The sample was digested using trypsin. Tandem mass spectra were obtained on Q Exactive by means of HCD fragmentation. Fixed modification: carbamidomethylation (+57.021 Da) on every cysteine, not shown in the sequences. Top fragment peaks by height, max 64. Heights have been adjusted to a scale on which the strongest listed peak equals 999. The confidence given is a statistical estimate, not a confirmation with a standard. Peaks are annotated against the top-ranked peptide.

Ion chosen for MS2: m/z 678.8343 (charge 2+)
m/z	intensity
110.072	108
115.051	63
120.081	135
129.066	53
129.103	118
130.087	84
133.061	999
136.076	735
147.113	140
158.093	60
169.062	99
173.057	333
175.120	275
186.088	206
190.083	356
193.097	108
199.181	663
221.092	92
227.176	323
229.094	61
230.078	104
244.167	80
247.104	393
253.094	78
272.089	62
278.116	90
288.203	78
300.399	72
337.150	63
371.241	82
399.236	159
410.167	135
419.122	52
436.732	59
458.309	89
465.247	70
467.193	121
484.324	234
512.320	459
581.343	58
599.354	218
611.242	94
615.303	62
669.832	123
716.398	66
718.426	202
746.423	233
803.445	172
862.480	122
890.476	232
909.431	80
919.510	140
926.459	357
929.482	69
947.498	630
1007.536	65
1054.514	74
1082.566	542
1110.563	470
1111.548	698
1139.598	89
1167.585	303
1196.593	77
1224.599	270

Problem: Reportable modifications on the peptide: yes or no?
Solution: Nope.

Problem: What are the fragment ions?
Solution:
| m/z | ion |
|---|---|
| 133.061 | y1 +N |
| 190.083 | y2 +G |
| 247.104 | y3 +G |
| 410.167 | y4 +Y |
| 467.193 | y5 +G |
| 611.242 | y7 +GS |
| 399.236 | b3 +REI |
| 512.320 | b4 +I |
| 599.354 | b5 +S |
| 746.423 | b6 +F |
| 803.445 | b7 +G |
| 890.476 | b8 +S |
| 947.498 | b9 +G |
| 1110.563 | b10 +Y |
| 1167.585 | b11 +G |
| 1224.599 | b12 +G |
| 115.051 | y1-H2O |
| 173.057 | y2-NH3 |
| 229.094 | y3-H2O |
| 230.078 | y3-NH3 |
| 581.343 | b5-H2O |
| 436.732 | b8-H2O 2+ |
| 929.482 | b9-H2O |
| 465.247 | b9-H2O 2+ |
| 371.241 | a3 |
| 484.324 | a4 |
| 718.426 | a6 |
| 862.480 | a8 |
| 1082.566 | a10 |
| 669.832 | parent-H2O 2+ |
| 193.097 | internal GY-CO |
| 199.181 | internal II-CO |
| 221.092 | internal GY |
| 227.176 | internal II |
| 278.116 | internal GYG |
| 120.081 | imm(F) |
| 136.076 | imm(Y) |

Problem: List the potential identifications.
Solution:
* REIISFGSGYGGN: 99%

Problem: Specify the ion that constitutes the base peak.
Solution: Peak m/z 133.061 -> y1: the last residue (N), charge 1+.